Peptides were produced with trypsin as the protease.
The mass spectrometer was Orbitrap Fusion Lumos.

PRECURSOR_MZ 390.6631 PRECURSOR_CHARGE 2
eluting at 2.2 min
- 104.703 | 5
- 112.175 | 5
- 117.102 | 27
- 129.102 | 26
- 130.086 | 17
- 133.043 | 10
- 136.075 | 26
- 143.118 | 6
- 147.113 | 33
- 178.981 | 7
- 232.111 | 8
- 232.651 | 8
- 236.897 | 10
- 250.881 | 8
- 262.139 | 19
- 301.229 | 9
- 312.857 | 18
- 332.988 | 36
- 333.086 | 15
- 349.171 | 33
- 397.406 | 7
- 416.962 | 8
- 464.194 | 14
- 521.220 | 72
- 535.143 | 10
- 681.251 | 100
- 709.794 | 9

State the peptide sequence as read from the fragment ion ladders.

Precursor at m/z 390.6631 and 2+, hence neutral mass 779.312 Da.

y ions read from the C-terminal end; the starting point is water plus a proton (19.018):
y1 147.113: +128.095 = K
y2 262.139: +115.026 = D
y3 349.171: +87.032 = S
y4 464.194: +115.023 = D
y5 521.220: +57.026 = G
y6 681.251: +160.031 = C(+57.02)
The gap from the last y ion to the whole peptide (MH+) is 99.07, which corresponds to V

The matching peptide is VC[Carbamidomethyl]GDSDK; 779.312 Da is its calculated mass.

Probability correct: 0.99
What each peak is: y1-H2O = 129.102 | y1-NH3 = 130.086 | imm. C(cam) = 133.043 | y1 = 147.113 | a2 = 232.111 | y2 = 262.139 | int C[Carbamidomethyl]GD = 333.086 | y3 = 349.171 | y4 = 464.194 | y5 = 521.220 | y6 = 681.251